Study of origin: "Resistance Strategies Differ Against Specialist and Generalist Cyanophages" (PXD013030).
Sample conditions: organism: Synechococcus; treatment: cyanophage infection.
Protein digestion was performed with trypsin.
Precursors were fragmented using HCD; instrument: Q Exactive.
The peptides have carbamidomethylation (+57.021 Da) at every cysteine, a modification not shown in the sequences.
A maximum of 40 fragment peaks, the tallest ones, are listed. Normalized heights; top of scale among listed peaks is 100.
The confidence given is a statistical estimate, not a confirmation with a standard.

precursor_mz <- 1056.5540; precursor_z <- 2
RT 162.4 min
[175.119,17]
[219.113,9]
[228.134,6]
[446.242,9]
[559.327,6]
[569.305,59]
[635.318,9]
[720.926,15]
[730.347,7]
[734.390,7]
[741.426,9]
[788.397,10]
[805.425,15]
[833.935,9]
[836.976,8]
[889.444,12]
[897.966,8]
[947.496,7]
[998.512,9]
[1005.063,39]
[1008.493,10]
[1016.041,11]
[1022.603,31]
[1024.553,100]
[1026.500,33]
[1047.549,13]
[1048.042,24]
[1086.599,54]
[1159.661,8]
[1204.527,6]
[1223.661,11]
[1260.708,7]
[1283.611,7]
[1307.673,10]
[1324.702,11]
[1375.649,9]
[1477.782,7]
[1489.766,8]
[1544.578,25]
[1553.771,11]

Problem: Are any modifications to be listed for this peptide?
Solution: Yes, as follows: oxidation on M18.

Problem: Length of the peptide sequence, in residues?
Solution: Number of residues: 19.

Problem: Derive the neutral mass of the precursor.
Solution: M = (m/z − 1.00728) × 2 = 2111.093 Da.

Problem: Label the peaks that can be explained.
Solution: 175.119 y1; 219.113 b2; 228.134 internal VQ; 446.242 b4; 559.327 b5; 635.318 y5; 734.390 y6; 741.426 y7-CH4SO; 788.397 b7; 805.425 y7; 833.935 y15++; 889.444 b8; 897.966 y16++; 947.496 y17++; 998.512 a9; 1008.493 b9-H2O; 1022.603 y10-CH4SO; 1024.553 prec-CH4SO++; 1026.500 b9; 1047.549 prec-H2O++; 1048.042 prec-NH3++; 1086.599 y10; 1159.661 y11-CH4SO; 1223.661 y11; 1260.708 y12-CH4SO; 1307.673 b12; 1324.702 y12; 1477.782 b14; 1553.771 y14

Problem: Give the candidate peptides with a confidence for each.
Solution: FAVQLNDTHPAIAVAELM(+15.99)R
Confidence: 99%

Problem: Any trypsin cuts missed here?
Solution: It has none.

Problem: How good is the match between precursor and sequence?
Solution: theoretical_mz=1056.5490; error=+4.8 ppm.